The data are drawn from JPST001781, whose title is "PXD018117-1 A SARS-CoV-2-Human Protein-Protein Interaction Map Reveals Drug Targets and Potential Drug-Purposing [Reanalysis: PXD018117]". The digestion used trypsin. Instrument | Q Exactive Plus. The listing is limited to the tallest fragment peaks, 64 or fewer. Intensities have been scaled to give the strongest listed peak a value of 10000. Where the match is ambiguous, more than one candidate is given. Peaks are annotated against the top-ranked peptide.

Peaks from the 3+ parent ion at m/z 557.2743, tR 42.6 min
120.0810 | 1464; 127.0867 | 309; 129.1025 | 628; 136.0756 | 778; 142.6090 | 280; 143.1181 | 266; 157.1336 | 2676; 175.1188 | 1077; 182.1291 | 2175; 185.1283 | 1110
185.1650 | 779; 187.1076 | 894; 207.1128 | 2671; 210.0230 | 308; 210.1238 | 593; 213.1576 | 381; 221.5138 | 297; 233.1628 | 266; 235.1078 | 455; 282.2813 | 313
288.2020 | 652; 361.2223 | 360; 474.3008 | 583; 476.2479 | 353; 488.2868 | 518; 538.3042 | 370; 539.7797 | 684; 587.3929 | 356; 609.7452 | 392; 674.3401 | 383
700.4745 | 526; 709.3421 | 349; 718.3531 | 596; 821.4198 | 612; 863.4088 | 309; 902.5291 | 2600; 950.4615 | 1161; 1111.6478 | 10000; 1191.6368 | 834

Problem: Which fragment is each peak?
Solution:
ion	m/z
y1 +R	175.1188
y4 +EIA	488.2868
y6 +GE	674.3401
y7 +F	821.4198
y8 +E	950.4615
y9++ +K	539.7797
y10 +I	1191.6368
y12++ +ED	718.3531
b2 +SF	235.1078
y12-H2O++	709.3421
a2	207.1128
imm F	120.0810

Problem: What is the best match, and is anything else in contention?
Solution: SFEDIKEFGEEIAR
Est. probability: 99%
Alternative assignments: none in contention

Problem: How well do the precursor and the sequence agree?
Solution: +0.9 ppm, based on a calculated m/z of 557.2738.

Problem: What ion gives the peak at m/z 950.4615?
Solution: The peak at m/z 950.4615 comes from y8, that is, the last 8 residues (EFGEEIAR), charge 1+.